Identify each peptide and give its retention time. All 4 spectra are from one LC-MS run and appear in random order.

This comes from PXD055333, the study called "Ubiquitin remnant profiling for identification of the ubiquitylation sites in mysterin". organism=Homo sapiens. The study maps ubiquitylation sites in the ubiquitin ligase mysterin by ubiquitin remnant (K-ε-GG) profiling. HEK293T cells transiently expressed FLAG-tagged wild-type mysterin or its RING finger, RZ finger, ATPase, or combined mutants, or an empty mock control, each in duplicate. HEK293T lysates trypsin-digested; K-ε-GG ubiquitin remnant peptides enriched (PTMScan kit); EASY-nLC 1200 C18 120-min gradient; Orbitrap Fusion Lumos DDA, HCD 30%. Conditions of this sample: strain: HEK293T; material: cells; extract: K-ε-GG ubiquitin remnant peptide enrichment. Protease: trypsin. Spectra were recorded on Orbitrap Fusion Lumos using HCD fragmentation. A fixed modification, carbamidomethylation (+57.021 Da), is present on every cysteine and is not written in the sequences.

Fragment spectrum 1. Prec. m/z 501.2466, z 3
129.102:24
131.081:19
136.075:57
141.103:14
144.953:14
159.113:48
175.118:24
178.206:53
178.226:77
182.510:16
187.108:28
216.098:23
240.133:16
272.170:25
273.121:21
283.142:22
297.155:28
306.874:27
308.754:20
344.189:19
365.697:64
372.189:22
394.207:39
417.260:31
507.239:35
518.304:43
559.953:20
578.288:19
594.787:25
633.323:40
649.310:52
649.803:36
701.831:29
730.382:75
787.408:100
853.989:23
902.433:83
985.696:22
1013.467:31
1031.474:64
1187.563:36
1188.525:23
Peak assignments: [(175.118, "y1 +R"), (417.260, "y2 +K[GG]"), (518.304, "y3 +T"), (633.323, "y4 +D"), (730.382, "y5 +P"), (365.697, "y5²⁺"), (787.408, "y6 +G"), (394.207, "y6²⁺"), (902.433, "y7 +D"), (1031.474, "y8 +E"), (1187.563, "y10 +GV"), (701.831, "y12²⁺ +SQ"), (187.108, "b2 +VS"), (372.189, "b4 +QG"), (1013.467, "y8-H2O"), (507.239, "y8-H2O²⁺"), (649.310, "y11-H2O²⁺"), (649.803, "y11-NH3²⁺"), (297.155, "b3-H2O"), (159.113, "a2"), (216.098, "SQ internal"), (273.121, "SQG internal")]
Putative peptide: VSQGVEDGPDTK[GG]R
Certainty: confident
tR = 36.5 min

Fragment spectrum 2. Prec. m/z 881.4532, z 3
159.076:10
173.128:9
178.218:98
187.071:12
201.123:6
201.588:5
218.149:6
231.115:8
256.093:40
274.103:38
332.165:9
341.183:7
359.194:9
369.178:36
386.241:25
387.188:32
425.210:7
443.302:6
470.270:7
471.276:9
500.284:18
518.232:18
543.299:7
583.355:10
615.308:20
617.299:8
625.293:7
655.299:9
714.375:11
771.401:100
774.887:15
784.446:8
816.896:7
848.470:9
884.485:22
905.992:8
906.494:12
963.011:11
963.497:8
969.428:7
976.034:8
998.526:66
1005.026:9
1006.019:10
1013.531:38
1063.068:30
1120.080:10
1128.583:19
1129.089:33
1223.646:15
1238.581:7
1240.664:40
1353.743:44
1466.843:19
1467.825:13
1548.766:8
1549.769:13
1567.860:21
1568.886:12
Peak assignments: [(218.149, "y2 +AK"), (386.241, "y4 +PA"), (500.284, "y5 +N"), (615.308, "y6 +D"), (714.375, "y7 +V"), (771.401, "y8 +G"), (884.485, "y9 +I"), (998.526, "y10 +N"), (1240.664, "y11 +K[GG]"), (1353.743, "y12 +L"), (1466.843, "y13 +I"), (1567.860, "y14 +T"), (784.446, "y14²⁺"), (848.470, "y16²⁺ +GA"), (905.992, "y17²⁺ +D"), (963.011, "y18²⁺ +N"), (1013.531, "y19²⁺ +T"), (1063.068, "y20²⁺ +V"), (1128.583, "y21²⁺ +M"), (187.071, "b2 +DA"), (274.103, "b3 +S"), (387.188, "b4 +L"), (518.232, "b5 +M"), (617.299, "b6 +V"), (201.123, "y2-NH3"), (1223.646, "y11-NH3"), (1005.026, "y19-NH3²⁺"), (1120.080, "y21-NH3²⁺"), (256.093, "b3-H2O"), (369.178, "b4-H2O"), (1006.019, "b19-NH3²⁺"), (159.076, "a2"), (359.194, "a4"), (231.115, "MV internal"), (332.165, "SLM internal"), (470.270, "LK[GG]N internal"), (583.355, "ILK[GG]N internal"), (906.494, "y17²⁺ 13C"), (1129.089, "y21²⁺ 13C")]
Putative peptide: DASLMVTNDGATILK[GG]NIGVDNPAAK
Certainty: confident
tR = 88.4 min

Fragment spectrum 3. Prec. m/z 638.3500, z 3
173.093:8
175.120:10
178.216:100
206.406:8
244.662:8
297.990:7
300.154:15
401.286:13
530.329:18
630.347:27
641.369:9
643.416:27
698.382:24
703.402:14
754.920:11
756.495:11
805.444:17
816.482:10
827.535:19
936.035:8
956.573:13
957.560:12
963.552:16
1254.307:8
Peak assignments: [(175.120, "y1 +R"), (401.286, "y3 +LL"), (530.329, "y4 +E"), (643.416, "y5 +L"), (756.495, "y6 +L"), (827.535, "y7 +A"), (956.573, "y8 +E"), (300.154, "b3 +ADL")]
Putative peptide: ADLATDQK[GG]EALLELLR
Certainty: confident
tR = 88.1 min

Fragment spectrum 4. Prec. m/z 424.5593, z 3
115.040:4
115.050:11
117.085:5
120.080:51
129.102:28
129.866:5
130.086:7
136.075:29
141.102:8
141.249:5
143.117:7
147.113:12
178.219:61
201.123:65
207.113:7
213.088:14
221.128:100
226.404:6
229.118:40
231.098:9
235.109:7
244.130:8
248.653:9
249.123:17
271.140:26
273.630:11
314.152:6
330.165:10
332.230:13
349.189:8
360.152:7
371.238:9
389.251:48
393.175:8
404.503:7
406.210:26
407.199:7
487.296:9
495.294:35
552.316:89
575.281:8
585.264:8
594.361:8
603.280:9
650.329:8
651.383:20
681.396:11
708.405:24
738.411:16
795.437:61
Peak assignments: [(147.113, "y1 +K"), (389.251, "y2 +K[GG]"), (552.316, "y3 +Y"), (651.383, "y4 +V"), (708.405, "y5 +G"), (795.437, "y6 +S"), (229.118, "b2 +VE"), (330.165, "b3 +T"), (129.102, "y1-H2O"), (130.086, "y1-NH3"), (371.238, "y2-H2O"), (603.280, "b6-H2O"), (201.123, "a2"), (207.113, "FS-CO internal"), (213.088, "ET-H2O internal"), (221.128, "TF-CO internal"), (231.098, "ET internal"), (235.109, "FS internal"), (244.130, "SGV internal"), (249.123, "TF internal"), (393.175, "TFSG internal"), (406.210, "YK[GG] internal"), (120.080, "immonium F"), (136.075, "immonium Y")]
Putative peptide: VETFSGVYK[GG]K
Certainty: confident
tR = 45.4 min